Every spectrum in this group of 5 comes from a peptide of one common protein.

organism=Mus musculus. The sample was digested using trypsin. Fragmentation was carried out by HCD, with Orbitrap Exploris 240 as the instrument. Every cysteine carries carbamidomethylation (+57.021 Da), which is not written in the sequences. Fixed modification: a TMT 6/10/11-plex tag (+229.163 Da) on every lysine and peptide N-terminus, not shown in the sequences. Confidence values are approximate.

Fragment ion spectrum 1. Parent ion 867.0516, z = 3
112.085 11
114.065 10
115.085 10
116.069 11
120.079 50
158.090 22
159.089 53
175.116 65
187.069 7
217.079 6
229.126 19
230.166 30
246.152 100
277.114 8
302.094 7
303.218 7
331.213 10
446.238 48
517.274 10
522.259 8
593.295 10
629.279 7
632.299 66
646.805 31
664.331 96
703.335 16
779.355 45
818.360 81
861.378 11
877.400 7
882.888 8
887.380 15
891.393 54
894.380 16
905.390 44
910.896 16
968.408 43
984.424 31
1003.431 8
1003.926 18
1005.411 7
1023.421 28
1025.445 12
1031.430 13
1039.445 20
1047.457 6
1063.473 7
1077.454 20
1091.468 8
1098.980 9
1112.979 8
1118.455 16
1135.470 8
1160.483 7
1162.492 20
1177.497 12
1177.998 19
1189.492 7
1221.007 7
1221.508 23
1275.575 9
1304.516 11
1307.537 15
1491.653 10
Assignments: 112.085: R-NH3 immonium | 120.079: F immonium | 158.090: y1-NH3 | 159.089: W immonium | 175.116: y1 | 187.069: internal-DA | 217.079: internal-SE | 229.126: y2-NH3 | 230.166: intact tag | 246.152: y2 | 277.114: internal-FE | 302.094: internal-DAD | 303.218: a1 | 331.213: b1 | 446.238: b2 | 517.274: b3 | 522.259: y4 | 593.295: y5 | 632.299: b4 | 646.805: y11++ | 664.331: y6 | 703.335: b5 | 779.355: y7 | 818.360: b6 | 861.378: p-NH3+++ | 877.400: a7 | 882.888: y15-NH3++ | 887.380: b7-H2O | 891.393: y15++ | 894.380: y8 | 905.390: b7 | 910.896: b14++ | 968.408: b15++ | 984.424: y17++ | 1003.926: b16++ | 1005.411: y9-H2O | 1023.421: y9 | 1039.445: b17++ | 1063.473: a8 | 1077.454: y19++ | 1091.468: b8 | 1112.979: b18++ | 1160.483: b9-H2O | 1162.492: y10-NH3 | 1177.497: b19++ | 1177.998: b19++ iso1 | 1275.575: y11-NH3 | 1307.537: b10 | 1491.653: y13-NH3
Interpretation: TDADADSWSEIREDDAAFEAR
Confidence in the match: 99%

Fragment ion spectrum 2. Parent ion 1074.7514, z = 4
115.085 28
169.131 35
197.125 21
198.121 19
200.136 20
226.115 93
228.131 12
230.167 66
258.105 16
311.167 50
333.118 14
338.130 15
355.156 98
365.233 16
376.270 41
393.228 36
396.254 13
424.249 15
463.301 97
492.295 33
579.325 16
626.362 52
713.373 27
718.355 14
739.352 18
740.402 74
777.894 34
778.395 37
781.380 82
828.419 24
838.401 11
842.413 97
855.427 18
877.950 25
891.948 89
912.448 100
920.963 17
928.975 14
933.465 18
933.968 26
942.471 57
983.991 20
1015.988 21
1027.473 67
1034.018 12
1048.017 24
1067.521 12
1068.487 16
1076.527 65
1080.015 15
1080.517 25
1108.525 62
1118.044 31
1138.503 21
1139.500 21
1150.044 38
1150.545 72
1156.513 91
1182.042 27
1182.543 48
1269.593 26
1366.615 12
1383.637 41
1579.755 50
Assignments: 169.131: internal-PV-CO | 197.125: internal-PV | 198.121: internal-PQ-CO | 200.136: internal-NI-CO | 226.115: internal-PQ | 228.131: internal-NI | 230.167: intact tag | 258.105: internal-QE | 311.167: internal-PVN | 333.118: internal-M[Oxidation]QG | 355.156: internal-PQE | 365.233: a1 | 376.270: y1 | 393.228: b1 | 424.249: internal-PVNI | 463.301: y2 | 492.295: b2 | 579.325: b3 | 626.362: y3 | 713.373: b9++ | 740.402: y4 | 777.894: b10++ | 778.395: b10++ iso1 | 781.380: b5 | 838.401: b6 | 842.413: b11++ | 855.427: y5 | 891.948: b12++ | 912.448: y6 | 933.465: b13-H2O++ | 933.968: b13-H2O++ iso1 | 942.471: b13++ | 1015.988: b14++ | 1027.473: y7 | 1068.487: b8 | 1080.015: b15++ | 1080.517: b15++ iso1 | 1108.525: b16++ | 1138.503: y8-H2O | 1139.500: y8-H2O iso1 | 1156.513: y8 | 1182.042: b17++ | 1182.543: b17++ iso1 | 1269.593: y9 | 1366.615: y10-NH3 | 1383.637: y10 | 1579.755: y12
Interpretation: YVSSDGTEKEEVTM[Oxidation]QGM[Oxidation]PQEPVNIEDGDNYSK
Confidence in the match: 99%

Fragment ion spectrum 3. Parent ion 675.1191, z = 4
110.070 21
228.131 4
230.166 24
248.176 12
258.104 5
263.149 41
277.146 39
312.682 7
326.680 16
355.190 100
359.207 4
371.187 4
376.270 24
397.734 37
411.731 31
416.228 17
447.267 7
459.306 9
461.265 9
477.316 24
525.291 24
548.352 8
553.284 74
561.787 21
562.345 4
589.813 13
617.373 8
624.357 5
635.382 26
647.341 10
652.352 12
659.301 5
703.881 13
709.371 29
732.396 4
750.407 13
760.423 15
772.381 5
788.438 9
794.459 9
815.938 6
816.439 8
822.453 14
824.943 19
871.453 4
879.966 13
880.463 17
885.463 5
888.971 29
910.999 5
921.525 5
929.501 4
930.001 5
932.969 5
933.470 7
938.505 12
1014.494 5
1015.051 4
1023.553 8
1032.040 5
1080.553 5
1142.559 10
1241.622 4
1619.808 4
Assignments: 110.070: H immonium | 228.131: internal-VQ | 230.166: intact tag | 258.104: internal-QE | 277.146: b3++ | 326.680: b4++ | 355.190: b5++ | 359.207: b1 | 371.187: internal-QEL | 376.270: y1 | 411.731: b6++ | 416.228: b2 | 459.306: y2-H2O | 461.265: b7++ | 477.316: y2 | 525.291: b8++ | 548.352: y3 | 553.284: b3 | 589.813: b9++ | 617.373: y4-H2O | 624.357: a4 | 635.382: y4 | 647.341: y11++ | 652.352: b4 | 703.881: y12++ | 709.371: b5 | 732.396: y5-H2O | 750.407: y5 | 760.423: y13++ | 794.459: a6 | 815.938: y14-H2O++ | 816.439: y14-H2O++ iso1 | 822.453: b6 | 824.943: y14++ | 879.966: y15-H2O++ | 880.463: y15-NH3++ | 888.971: y15++ | 921.525: b7 | 929.501: y16-H2O++ | 930.001: y16-NH3++ | 938.505: y16++ | 1015.051: y18-NH3++ | 1032.040: b18++ | 1080.553: y9
Interpretation: EGHVGLVQELLGRGSSVDSATK
Confidence in the match: 99%

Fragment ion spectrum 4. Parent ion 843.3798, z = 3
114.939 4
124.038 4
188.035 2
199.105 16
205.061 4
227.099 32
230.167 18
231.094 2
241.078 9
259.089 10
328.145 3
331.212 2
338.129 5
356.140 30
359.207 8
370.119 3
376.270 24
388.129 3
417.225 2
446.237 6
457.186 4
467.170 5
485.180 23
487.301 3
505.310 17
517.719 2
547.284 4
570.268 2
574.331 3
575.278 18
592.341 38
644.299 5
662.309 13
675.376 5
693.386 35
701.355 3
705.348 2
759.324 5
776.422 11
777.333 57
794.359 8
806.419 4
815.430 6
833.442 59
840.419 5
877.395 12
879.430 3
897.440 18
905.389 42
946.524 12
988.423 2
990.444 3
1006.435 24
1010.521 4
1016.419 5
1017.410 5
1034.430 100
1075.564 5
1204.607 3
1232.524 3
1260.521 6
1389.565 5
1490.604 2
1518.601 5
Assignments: 199.105: internal-EP-CO | 205.061: internal-GM[Oxidation] | 227.099: internal-EP | 230.167: intact tag | 231.094: internal-EE-CO | 241.078: internal-EE-H2O | 259.089: internal-EE | 331.212: a1 | 338.129: internal-EPE-H2O | 356.140: internal-EPE | 359.207: b1 | 370.119: internal-EEE-H2O | 376.270: y1 | 388.129: internal-EEE | 446.237: b2 | 485.180: internal-EPEE | 487.301: y2-H2O | 505.310: y2 | 547.284: a3 | 574.331: y3-H2O | 575.278: b3 | 592.341: y3 | 644.299: b4-H2O | 662.309: b4 | 675.376: y4-H2O | 693.386: y4 | 759.324: b5-H2O | 776.422: y5-CH4SO | 777.333: b5 | 833.442: y6-CH4SO | 840.419: y5 | 877.395: a6 | 879.430: y6-H2O | 897.440: y6 | 905.389: b6 | 946.524: y7-CH4SO | 1006.435: a7 | 1010.521: y7 | 1016.419: b7-H2O | 1017.410: b7-NH3 | 1034.430: b7 | 1075.564: y8-CH4SO | 1204.607: y9-CH4SO | 1232.524: a9 | 1260.521: b9 | 1389.565: b10 | 1490.604: a11 | 1518.601: b11
Interpretation: ESESDQEPEEEIGM[Oxidation]TSEK
Confidence in the match: 99%

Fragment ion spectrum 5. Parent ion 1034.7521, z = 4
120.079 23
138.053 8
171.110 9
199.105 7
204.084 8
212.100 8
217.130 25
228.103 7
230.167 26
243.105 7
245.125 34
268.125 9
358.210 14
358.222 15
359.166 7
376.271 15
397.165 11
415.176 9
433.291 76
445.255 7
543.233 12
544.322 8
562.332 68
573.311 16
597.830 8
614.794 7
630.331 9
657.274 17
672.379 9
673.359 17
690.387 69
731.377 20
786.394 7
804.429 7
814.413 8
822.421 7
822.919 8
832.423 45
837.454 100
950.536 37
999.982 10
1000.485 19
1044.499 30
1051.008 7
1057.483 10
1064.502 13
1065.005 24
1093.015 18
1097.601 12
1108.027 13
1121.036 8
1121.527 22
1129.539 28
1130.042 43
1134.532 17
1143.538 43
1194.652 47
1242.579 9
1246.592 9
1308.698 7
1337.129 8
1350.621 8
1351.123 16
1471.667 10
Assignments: 120.079: F immonium | 171.110: internal-TP-CO | 199.105: internal-TP | 212.100: internal-NP | 217.130: internal-PF-CO | 230.167: intact tag | 243.105: internal-QN | 245.125: internal-PF | 358.210: internal-PFL | 358.222: b1 | 359.166: internal-NPF | 376.271: y1 | 415.176: internal-TTPD | 433.291: y2 | 445.255: b2 | 543.233: internal-PTSEQ | 544.322: y3-H2O | 562.332: y3 | 573.311: b3 | 597.830: y8++ | 630.331: b4 | 657.274: internal-PTSEQN | 672.379: y4-H2O | 673.359: y4-NH3 | 690.387: y4 | 731.377: b5 | 804.429: a6 | 814.413: b6-H2O | 832.423: b6 | 837.454: y5 | 950.536: y6 | 999.982: b17++ | 1000.485: b17++ iso1 | 1044.499: b8 | 1064.502: b18++ | 1065.005: b18++ iso1 | 1093.015: b19++ | 1097.601: y7 | 1134.532: b20-H2O++ | 1143.538: b20++ | 1194.652: y8 | 1242.579: b22++ | 1246.592: b10 | 1308.698: y9 | 1350.621: b24++ | 1351.123: b24++ iso1 | 1471.667: b26++
Interpretation: QSQGTTPDTTPARTPTEEGTPTSEQNPFLFQEGK
Confidence in the match: 99%

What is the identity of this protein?
Ankyrin-2 (Ank2, Q8C8R3).